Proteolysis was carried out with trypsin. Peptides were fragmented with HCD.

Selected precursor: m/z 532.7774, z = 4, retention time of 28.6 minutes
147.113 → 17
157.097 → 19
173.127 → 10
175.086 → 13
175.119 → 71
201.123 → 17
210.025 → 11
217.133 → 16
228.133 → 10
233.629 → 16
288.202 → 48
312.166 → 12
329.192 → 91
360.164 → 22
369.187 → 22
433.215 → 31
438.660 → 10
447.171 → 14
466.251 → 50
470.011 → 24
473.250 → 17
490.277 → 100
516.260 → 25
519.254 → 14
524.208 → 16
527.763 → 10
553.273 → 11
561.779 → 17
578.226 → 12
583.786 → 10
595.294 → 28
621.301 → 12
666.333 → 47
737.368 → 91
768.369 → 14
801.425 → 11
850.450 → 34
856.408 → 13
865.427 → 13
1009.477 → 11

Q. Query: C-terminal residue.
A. Arginine (R).

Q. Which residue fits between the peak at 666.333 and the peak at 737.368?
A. The interval measures 71.035 and matches alanine (A), residue mass 71.037.

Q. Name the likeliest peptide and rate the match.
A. (carb)-INKLHSEGDQLLAAEHPGR, probability 99%

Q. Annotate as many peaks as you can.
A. 329.19: y3, 737.37: y7, 175.12: y1, 466.25: y4, 666.33: y6, 850.45: y8, 595.29: y5, 369.19: y7++, 157.10: b1, 233.63: y4++, 217.13: b5+++, 519.25: b9++, 865.43: y16++, 312.17: y3-NH3